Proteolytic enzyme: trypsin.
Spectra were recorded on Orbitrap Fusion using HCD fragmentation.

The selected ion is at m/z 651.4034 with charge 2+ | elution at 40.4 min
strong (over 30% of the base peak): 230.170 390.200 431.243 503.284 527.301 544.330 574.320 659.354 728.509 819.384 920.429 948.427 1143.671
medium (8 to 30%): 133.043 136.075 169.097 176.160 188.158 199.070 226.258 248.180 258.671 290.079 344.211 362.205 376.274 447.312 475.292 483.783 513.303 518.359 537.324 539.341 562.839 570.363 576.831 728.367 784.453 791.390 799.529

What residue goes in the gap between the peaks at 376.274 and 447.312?
It works out to 71.038, which fits alanine (A) (residue mass 71.037).

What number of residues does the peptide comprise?
The peptide is 8 residues long.

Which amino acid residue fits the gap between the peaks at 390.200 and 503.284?
Observed difference: 113.084. Matching residue: leucine or isoleucine (L/I). Residue mass: 113.084.

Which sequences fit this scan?
[TMT6plex]-C[Carbamidomethyl]LAPIAAK[TMT6plex], probability 99%

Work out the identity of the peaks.
immonium C(cam) 133.043, cleaved tag 230.170, a1 362.205, y1 376.274, b1 390.200, y2 447.312, a2 475.292, b2 503.284, b3 574.320, b5 784.453, y6 799.529